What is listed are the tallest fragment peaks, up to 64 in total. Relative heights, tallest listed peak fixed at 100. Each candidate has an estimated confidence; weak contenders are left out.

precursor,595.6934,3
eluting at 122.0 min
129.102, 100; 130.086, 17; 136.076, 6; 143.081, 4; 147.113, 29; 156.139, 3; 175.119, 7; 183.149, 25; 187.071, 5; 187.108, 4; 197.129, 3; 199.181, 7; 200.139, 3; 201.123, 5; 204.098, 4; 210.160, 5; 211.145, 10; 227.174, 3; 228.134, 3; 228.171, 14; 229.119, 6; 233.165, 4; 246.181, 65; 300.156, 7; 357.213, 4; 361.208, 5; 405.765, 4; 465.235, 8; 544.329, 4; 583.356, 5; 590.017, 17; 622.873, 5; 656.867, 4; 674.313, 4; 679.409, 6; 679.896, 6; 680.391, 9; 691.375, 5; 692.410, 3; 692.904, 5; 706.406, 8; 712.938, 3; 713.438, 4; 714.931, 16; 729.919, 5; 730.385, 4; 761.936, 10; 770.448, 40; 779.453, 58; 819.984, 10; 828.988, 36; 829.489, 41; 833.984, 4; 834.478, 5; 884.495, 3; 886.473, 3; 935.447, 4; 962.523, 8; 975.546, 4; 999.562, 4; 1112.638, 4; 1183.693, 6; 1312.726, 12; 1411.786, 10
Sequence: KVEAIIRPFKLDEVK - very likely, 90%; or KVEAIIRPFKLEDVK - long shot, 5%
Modified residues: none
Matched intensity: 72%
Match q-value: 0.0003
Stretches of unproven order: I6-R7, P8-E13
Fragment annotation (best match): [(129.102, "y1-H2O"), (130.086, "y1-NH3"), (147.113, "y1"), (199.181, "internal-II-CO"), (201.123, "internal-VE-CO"), (210.160, "b2-H2O"), (211.145, "b2-NH3"), (227.174, "internal-II"), (228.171, "b2"), (229.119, "internal-VE"), (246.181, "y2"), (300.156, "internal-VEA"), (357.213, "b3"), (405.765, "b7^2+"), (583.356, "b10-NH3^2+"), (590.017, "parent-NH3^3+"), (622.873, "y10^2+"), (679.409, "y11^2+"), (714.931, "y12^2+"), (730.385, "internal-PFKLDE"), (761.936, "b13-NH3^2+"), (770.448, "b13^2+"), (779.453, "y13^2+"), (819.984, "b14^2+"), (828.988, "y14^2+"), (829.489, "y14^2+ isotope"), (975.546, "y8")]

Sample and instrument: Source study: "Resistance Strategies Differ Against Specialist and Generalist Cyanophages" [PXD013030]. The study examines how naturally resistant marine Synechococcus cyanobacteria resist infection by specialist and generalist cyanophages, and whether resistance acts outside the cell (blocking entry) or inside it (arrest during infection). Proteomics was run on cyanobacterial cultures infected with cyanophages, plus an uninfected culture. Digestion: trypsin. Instrument: Q Exactive; fragmentation: HCD.